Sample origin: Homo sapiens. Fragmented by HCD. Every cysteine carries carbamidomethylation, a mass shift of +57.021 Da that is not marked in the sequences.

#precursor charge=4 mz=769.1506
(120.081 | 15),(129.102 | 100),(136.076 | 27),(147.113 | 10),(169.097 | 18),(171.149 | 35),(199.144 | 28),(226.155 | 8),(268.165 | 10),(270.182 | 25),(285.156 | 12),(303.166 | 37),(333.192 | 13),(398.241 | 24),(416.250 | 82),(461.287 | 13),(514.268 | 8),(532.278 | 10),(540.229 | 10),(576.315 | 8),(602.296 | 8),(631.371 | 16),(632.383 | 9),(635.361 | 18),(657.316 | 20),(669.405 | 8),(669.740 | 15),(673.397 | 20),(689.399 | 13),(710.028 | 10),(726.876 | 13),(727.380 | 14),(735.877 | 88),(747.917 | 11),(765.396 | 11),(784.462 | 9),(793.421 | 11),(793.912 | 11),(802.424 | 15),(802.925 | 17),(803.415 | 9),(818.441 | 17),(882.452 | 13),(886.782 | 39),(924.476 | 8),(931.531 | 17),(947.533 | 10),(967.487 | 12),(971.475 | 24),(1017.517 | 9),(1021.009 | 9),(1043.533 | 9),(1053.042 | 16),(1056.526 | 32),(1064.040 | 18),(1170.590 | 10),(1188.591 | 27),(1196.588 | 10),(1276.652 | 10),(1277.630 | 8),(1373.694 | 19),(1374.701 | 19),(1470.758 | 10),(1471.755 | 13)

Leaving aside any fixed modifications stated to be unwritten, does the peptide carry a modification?
No, there is none to report.

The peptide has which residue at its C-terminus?
Lysine, written K.

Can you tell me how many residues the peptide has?
It contains 27 residues.

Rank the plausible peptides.
1. SSKIPAVTYPKNESTPPSEELELDKWK	0.99

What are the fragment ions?
129.10 -> y1-H2O; 735.88 -> y12^2; 416.25 -> b4; 886.78 -> y23^3; 303.17 -> b3; 136.08 -> immonium Y; 398.24 -> b4-H2O; 1374.70 -> y11 isotope; 1373.69 -> y11; 169.10 -> int(PA); 1064.04 -> y18^2; 818.44 -> y6; 802.93 -> b15^2 isotope; 931.53 -> y7; 802.42 -> b15^2; 727.38 -> y12-H2O^2 isotope; 461.29 -> y3; 689.40 -> y5; 333.19 -> y2; 726.88 -> y12-H2O^2; 1471.76 -> y12 isotope; 285.16 -> b3-H2O; 793.91 -> b15-NH3^2; 793.42 -> b15-H2O^2; 532.28 -> int(PAVTY); 268.17 -> int(PAV); 1470.76 -> y12; 1276.65 -> y10; 147.11 -> y1; 540.23 -> int(PPSEE); 1043.53 -> y8-NH3; 784.46 -> b8; 576.32 -> y4; 924.48 -> y24^3; 226.16 -> int(PK)

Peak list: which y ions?
y1, y2, y3, y4, y5, y6, y7, y10, y11, y12, y18, y23 and y24.